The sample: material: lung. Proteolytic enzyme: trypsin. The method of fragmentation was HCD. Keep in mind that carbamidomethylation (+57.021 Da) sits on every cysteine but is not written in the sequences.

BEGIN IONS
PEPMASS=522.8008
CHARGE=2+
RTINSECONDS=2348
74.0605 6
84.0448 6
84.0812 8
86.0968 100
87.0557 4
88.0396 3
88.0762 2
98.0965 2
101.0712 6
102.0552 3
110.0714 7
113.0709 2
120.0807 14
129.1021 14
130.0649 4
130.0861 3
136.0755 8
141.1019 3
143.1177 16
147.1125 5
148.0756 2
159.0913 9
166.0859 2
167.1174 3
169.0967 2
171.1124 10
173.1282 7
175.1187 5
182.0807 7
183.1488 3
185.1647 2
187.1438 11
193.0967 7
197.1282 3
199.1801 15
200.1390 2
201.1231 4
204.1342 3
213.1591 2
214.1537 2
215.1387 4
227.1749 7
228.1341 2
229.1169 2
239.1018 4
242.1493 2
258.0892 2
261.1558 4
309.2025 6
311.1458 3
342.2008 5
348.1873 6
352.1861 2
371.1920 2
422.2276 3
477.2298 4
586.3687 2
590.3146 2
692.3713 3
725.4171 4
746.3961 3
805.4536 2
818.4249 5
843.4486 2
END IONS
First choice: unidentified
Measured neutral mass: 1043.587 Da